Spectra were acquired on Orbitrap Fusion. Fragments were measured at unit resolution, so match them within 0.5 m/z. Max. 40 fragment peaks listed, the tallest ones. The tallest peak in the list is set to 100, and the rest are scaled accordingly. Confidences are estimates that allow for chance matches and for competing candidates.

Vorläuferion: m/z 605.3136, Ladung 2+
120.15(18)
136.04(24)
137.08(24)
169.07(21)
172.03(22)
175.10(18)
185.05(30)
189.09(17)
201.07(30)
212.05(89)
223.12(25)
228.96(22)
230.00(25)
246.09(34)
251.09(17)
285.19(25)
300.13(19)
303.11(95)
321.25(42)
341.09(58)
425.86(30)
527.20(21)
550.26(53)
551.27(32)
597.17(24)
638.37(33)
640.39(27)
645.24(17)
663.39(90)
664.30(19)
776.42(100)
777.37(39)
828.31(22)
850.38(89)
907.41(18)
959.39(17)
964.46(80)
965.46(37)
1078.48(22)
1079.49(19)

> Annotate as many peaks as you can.
321.25 (y2 +R(+10)K(+8)) | 550.26 (y4 +ND) | 663.39 (y5 +L) | 776.42 (y6 +L) | 907.41 (y7 +M) | 964.46 (y8 +G) | 1078.48 (y9 +N) | 246.09 (b2 +MN) | 303.11 (b3 +G) | 228.96 (b2-NH3) | 285.19 (b3-H2O) | 664.30 (y5 isotope) | 777.37 (y6 isotope) | 965.46 (y8 isotope) | 1079.49 (y9 isotope)

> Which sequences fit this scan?
MNGMLLNDR(+10)K(+8) - 0.99

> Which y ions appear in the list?
y2, y4, y5, y6, y7, y8 and y9.

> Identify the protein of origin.
Polyadenylate-binding protein 1 (PABPC1, P11940), residues 158 to 167; the same sequence is also encoded elsewhere (other genes: 2).

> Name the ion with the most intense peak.
Ion y6 is the peak at m/z 776.42: the last 6 residues (LLNDRK), charge 1+.

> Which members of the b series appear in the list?
b2 and b3.